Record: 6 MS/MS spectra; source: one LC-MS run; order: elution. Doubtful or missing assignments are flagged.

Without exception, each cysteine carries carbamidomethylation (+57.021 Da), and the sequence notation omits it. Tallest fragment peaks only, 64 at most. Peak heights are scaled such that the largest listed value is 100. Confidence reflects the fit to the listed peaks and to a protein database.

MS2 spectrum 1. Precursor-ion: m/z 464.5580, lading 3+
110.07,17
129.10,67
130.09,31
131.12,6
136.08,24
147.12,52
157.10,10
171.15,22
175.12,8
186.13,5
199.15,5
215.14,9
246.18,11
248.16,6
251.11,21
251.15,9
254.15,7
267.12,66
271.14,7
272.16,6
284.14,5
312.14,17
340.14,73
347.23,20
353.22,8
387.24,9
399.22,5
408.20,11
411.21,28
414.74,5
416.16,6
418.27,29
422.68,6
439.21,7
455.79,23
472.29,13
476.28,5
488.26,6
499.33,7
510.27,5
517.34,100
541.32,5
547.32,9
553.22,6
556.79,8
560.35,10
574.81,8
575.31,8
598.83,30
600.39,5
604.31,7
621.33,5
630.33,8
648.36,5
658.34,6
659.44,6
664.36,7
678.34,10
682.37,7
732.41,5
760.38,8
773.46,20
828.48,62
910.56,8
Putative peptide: DYHHYQAESIK picked at isotope +1
Confidence: near certain
Not ruled out: nothing close
PTMs: none
Backbone bonds with an ion: 7 of 10
Stretches of unproven order: D1-Y2, Y5-Q6, S9-I10
What each peak is: 147.12 is y1+; 347.23 is y3+; 476.28 is y4+; 547.32 is y5+; 488.26 is y8++; 556.79 is y9++; 416.16 is b3+; 553.22 is b4+; 422.68 is b6++; 129.10 is y1-H2O+; 130.09 is y1-NH3+; 411.21 is y7-NH3++; 251.11 is a2+; 110.07 is imm(H); 136.08 is imm(Y)

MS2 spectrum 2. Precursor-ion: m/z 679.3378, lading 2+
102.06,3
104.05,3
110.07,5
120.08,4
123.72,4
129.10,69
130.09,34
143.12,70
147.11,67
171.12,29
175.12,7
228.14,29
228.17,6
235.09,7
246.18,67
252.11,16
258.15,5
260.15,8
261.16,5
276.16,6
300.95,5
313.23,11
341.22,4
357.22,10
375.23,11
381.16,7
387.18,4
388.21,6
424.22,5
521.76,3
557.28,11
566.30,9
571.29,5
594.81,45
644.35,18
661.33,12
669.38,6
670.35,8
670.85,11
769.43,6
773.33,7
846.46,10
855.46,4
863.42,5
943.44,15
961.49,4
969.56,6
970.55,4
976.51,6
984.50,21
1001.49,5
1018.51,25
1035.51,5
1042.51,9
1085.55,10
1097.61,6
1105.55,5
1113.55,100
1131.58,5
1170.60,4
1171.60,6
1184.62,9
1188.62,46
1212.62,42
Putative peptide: NHEIDMELVEK picked at isotope +1
Confidence: near certain
Not ruled out: nothing close
PTMs: none
Backbone bonds with an ion: 5 of 10
From protein: Transcription antiterminator BglG (licT, A0A1D2KEQ0)
Residues: 36-46
Stretches of unproven order: N1-H2, I4-L8
What each peak is: 147.11 is y1+; 276.16 is y2+; 375.23 is y3+; 976.51 is y8+; 1105.55 is y9+; 252.11 is b2+; 381.16 is b3+; 129.10 is y1-H2O+; 130.09 is y1-NH3+; 258.15 is y2-H2O+; 357.22 is y3-H2O+; 235.09 is b2-NH3+; 102.06 is imm(E); 104.05 is imm(M); 110.07 is imm(H)

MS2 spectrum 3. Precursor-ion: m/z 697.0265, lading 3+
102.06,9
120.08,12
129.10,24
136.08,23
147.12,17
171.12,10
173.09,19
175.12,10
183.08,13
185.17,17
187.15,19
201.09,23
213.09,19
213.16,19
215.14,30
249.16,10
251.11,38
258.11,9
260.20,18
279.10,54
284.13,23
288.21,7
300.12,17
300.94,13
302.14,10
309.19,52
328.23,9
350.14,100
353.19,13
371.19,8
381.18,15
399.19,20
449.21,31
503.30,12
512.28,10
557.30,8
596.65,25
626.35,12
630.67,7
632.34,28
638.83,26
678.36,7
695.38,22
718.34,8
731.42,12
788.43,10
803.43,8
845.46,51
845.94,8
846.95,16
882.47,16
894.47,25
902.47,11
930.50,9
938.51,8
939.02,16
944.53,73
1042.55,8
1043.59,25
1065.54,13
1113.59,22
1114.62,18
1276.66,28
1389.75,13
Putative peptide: EATPDSVIYAD(-h2o)GEELKEIK
Confidence: long shot
Not ruled out: EATPDSVIYADGE(-h2o)ELKEIK (long shot); EATPDSVIYADGEE(-h2o)LKEIK (long shot); EATPDSVIYADGEELKE(-h2o)IK (long shot)
Localization is not certain.
What each peak is for the leading candidate: 147.12 is y1+; 260.20 is y2+; 1042.55 is y9+; 1113.59 is y10+; 557.30 is y10++; 1276.66 is y11+; 638.83 is y11++; 1389.75 is y12+; 695.38 is y12++; 788.43 is y14++; 845.94 is y15++; 894.47 is y16++; 596.65 is y16+++; 201.09 is b2+; 302.14 is b3+; 399.19 is b4+; 129.10 is y1-H2O+; 183.08 is b2-H2O+; 284.13 is b3-H2O+; 381.18 is b4-H2O+; 102.06 is a1+; 173.09 is a2+; 300.12 is internal PDS; 512.28 is internal PDSVI; 136.08 is imm(Y)

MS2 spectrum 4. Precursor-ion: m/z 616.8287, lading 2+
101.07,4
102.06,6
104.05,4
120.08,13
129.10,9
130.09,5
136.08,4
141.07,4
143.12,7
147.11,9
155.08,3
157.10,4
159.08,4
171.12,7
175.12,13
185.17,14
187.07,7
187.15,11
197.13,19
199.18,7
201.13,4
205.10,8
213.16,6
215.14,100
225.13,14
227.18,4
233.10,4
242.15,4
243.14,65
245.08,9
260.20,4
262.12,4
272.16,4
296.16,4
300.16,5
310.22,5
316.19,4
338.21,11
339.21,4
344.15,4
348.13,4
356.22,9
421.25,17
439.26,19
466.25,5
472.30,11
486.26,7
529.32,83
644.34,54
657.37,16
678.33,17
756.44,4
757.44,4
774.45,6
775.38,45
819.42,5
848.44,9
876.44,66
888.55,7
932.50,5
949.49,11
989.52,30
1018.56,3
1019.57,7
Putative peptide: ELLTMDGPSLR picked at isotope +1
Confidence: near certain
Not ruled out: nothing close
PTMs: none
Backbone bonds with an ion: 7 of 10
From protein: Acetyl-coenzyme A carboxylase carboxyl transferase subunit alpha (accA, A0A1D2LE85)
Residues: 292-302
Stretches of unproven order: E1-L2, P8-L10
What each peak is: 175.12 is y1+; 472.30 is y4+; 529.32 is y5+; 644.34 is y6+; 775.38 is y7+; 876.44 is y8+; 989.52 is y9+; 243.14 is b2+; 356.22 is b3+; 486.26 is y9-H2O++; 225.13 is b2-H2O+; 338.21 is b3-H2O+; 439.26 is b4-H2O+; 102.06 is a1+; 215.14 is a2+; 155.08 is internal GP; 199.18 is internal LL-CO; 201.13 is internal SL; 205.10 is internal TM-CO; 227.18 is internal LL; 233.10 is internal TM; 348.13 is internal TMD; 104.05 is imm(M)

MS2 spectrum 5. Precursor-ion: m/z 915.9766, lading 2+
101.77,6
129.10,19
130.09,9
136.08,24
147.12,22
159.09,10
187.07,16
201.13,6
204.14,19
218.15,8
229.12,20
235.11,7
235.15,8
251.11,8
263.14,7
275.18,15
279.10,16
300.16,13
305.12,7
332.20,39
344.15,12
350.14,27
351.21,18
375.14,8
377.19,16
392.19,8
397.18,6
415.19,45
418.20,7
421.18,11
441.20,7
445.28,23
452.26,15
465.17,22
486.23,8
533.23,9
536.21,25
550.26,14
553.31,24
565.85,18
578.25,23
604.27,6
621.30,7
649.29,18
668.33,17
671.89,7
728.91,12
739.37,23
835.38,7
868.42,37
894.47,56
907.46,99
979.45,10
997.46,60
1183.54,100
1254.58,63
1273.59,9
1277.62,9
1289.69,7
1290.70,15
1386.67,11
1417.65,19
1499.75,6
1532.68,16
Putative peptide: (carb)-AMENPDRPFTAIIGGAK
Confidence: very likely
Not ruled out: nothing close
PTMs: carbamylation on the N-terminus
Backbone bonds with an ion: 9 of 16
From protein: Phosphoglycerate kinase (pgk, A0A1D2KJJ8)
Residues: 181-197
Stretches of unproven order: A1-E3, P5-D6, R7-A11
What each peak is: 147.12 is y1+; 218.15 is y2+; 275.18 is y3+; 332.20 is y4+; 445.28 is y5+; 565.85 is y11++; 671.89 is y13++; 728.91 is y14++; 375.14 is b3+; 1273.59 is b11+; 1386.67 is b12+; 1499.75 is b13+; 129.10 is y1-H2O+; 130.09 is y1-NH3+; 201.13 is y2-NH3+; 907.46 is precursor-NH3++

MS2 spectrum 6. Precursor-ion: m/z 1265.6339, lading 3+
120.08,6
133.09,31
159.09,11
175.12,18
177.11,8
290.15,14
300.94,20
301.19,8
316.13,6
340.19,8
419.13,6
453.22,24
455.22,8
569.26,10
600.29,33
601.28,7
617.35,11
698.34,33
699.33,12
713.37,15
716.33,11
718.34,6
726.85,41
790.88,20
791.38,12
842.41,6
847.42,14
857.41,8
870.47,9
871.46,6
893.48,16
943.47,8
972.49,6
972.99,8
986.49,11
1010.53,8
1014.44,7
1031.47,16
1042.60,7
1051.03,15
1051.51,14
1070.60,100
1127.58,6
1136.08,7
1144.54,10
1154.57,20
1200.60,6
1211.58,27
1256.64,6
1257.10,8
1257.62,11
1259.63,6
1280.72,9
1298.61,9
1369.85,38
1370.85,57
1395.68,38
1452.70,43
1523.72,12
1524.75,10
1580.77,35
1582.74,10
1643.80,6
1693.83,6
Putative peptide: SLGLSDDRIIPIEDNFWEIGAGPSGPNTEIFYDR picked at isotope +1
Confidence: very likely
Not ruled out: nothing close
PTMs: none
Backbone bonds with an ion: 19 of 33
From protein: Alanine--tRNA ligase (alaS, A0A1D2KAI1)
Residues: 142-175
Stretches of unproven order: S1-I10, P11-I12, E13-F16, P26-N27
What each peak is: 175.12 is y1+; 290.15 is y2+; 453.22 is y3+; 600.29 is y4+; 713.37 is y5+; 842.41 is y6+; 943.47 is y7+; 1154.57 is y9+; 1211.58 is y10+; 1298.61 is y11+; 1395.68 is y12+; 698.34 is y12++; 1452.70 is y13+; 726.85 is y13++; 1523.72 is y14+; 1580.77 is y15+; 790.88 is y15++; 1693.83 is y16+; 847.42 is y16++; 1070.60 is b10+; 1280.72 is b12+; 893.48 is b16++; 986.49 is b17++; 1051.03 is b18++; 1136.08 is b20++; 569.26 is y9-NH3++; 718.34 is y13-NH3++; 1127.58 is b20-NH3++; 1042.60 is a10+; 1259.63 is precursor-NH3+++; 316.13 is internal WE; 340.19 is internal PIE; 455.22 is internal PIED; 716.33 is internal PIEDNF; 120.08 is imm(F); 159.09 is imm(W)

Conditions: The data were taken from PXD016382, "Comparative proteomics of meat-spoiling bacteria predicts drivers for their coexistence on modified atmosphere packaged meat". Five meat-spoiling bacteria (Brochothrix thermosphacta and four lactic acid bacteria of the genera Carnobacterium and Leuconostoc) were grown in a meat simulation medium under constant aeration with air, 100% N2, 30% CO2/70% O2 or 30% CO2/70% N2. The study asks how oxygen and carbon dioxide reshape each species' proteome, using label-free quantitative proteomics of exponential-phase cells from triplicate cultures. Sample conditions: material: bacterial cells; medium: meat simulation medium; time: exponential growth phase. The sample was digested using trypsin. Fragmentation: HCD; instrument: Q Exactive HF-X.